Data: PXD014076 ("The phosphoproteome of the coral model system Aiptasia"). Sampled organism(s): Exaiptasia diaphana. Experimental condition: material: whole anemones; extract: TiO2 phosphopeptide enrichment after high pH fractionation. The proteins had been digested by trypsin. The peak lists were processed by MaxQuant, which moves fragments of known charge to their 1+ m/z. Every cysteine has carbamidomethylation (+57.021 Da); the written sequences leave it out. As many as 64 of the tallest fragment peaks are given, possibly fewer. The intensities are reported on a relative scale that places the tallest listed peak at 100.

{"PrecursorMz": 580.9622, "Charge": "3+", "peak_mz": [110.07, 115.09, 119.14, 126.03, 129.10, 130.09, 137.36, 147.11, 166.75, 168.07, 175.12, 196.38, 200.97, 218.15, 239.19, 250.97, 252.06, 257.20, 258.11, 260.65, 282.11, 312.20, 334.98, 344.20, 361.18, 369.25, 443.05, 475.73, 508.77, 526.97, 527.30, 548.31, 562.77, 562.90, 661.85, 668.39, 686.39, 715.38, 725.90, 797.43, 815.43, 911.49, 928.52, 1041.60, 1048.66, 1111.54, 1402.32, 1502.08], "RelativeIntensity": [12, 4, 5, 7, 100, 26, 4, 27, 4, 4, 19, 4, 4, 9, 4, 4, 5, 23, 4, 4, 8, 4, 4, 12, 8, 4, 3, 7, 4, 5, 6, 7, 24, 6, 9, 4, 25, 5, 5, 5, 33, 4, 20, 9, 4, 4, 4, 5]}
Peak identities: b2^2 (129.10), y7 (815.43), y1 (147.11), y1-17 (130.09), y6 (686.39), b2 (257.20), y8 (928.52), y9 (1041.60), y2 (218.15), prec-98^3 (548.31), y7-18 (797.43), b6-98 (715.38), b2-18 (239.19), y6-18 (668.39), y8-17 (911.49)
First choice: KKS[Phospho]M[Oxidation]ELLENRPTAK
P(correct): 99%
Formula: C70H126N21O26PS
Precursor mass error: +0.4 ppm
Intensity explained: 59%
Bond coverage: 7 of 13
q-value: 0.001
Measured neutral mass: 1739.865 Da
Order not shown by the fragments: S3-E5, N9-T12